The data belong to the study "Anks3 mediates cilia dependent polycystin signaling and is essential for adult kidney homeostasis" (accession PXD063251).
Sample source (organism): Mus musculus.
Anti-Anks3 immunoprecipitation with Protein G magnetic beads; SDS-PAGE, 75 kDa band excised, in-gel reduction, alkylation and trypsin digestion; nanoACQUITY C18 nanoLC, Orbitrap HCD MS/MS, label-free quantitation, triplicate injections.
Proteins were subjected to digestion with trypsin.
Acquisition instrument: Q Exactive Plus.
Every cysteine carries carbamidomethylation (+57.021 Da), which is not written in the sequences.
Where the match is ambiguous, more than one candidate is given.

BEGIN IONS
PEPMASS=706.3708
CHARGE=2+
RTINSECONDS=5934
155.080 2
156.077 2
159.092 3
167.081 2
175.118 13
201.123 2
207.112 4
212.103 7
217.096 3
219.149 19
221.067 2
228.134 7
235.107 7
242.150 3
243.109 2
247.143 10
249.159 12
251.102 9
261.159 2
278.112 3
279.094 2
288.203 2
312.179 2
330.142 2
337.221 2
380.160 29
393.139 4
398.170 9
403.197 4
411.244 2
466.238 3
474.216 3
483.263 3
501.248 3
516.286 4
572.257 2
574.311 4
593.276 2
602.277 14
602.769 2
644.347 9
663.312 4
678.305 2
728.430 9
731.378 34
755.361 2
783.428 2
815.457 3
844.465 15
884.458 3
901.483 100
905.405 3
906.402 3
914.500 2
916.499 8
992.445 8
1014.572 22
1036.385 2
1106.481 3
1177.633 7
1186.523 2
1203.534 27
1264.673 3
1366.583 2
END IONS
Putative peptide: FSYIGLSQNNLR
ID confidence: 99%
Lower-ranked matches: none in contention
PTMs: none; Monoisotopic mass: 1410.7256 Da; Mass error: +1.1 ppm; Bonds covered: 10 of 11; Stretches of unproven order: none
Fragment assignments:
175.118 y(1)+
201.123 int. LS
207.112 a(2)+
217.096 b(2)-H2O+
228.134 int. NL
235.107 b(2)+
243.109 int. QN
251.102 int. SY
288.203 y(2)+
330.142 int. SQN
380.160 b(3)-H2O+
398.170 b(3)+
516.286 y(4)+
644.347 y(5)+
731.378 y(6)+
844.465 y(7)+
884.458 y(8)-NH3+
901.483 y(8)+
1014.572 y(9)+
1177.633 y(10)+
1264.673 y(11)+